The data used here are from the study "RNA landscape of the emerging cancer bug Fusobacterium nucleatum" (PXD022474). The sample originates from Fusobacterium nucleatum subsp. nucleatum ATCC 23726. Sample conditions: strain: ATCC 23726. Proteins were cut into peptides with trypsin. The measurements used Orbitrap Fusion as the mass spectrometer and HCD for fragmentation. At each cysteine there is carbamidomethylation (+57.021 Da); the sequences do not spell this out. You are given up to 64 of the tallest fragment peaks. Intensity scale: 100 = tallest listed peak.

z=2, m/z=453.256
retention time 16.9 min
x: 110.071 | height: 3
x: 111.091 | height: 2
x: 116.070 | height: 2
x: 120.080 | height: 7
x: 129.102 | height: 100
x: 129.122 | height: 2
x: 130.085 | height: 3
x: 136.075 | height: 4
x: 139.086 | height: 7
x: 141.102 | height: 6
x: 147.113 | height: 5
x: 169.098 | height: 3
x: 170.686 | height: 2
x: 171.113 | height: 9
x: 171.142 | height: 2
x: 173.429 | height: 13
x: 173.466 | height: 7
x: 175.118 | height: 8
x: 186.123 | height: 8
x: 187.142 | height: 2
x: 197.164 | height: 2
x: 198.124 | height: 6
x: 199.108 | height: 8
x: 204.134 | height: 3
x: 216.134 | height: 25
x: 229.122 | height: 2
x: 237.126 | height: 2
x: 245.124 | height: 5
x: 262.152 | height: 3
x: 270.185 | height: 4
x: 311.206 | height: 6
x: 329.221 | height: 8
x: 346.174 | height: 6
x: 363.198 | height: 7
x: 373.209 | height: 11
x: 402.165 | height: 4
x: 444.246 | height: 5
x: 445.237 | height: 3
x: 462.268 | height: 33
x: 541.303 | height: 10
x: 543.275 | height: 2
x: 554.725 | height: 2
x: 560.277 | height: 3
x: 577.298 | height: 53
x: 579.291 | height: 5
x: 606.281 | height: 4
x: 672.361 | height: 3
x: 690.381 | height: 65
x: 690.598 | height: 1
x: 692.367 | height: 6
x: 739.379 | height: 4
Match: SKIDVTSR
Reliability: 0.99
Formula: C37H68N12O14
Backbone bonds with an ion: 6 of 7
Observed mass: 904.497 Da
Cleavage: one end was not made by the enzyme
Order not fixed by the main ion series: S1-K2
Marked peaks: [(175.118, "y1"), (198.124, "b2-H2O"), (199.108, "b2-NH3"), (216.134, "b2"), (245.124, "y2-NH3"), (262.152, "y2"), (311.206, "b3-H2O"), (329.221, "b3"), (346.174, "y3-NH3"), (363.198, "y3"), (444.246, "b4"), (445.237, "y4-NH3"), (462.268, "y4"), (560.277, "y5-NH3"), (577.298, "y5"), (672.361, "y6-H2O"), (690.381, "y6")]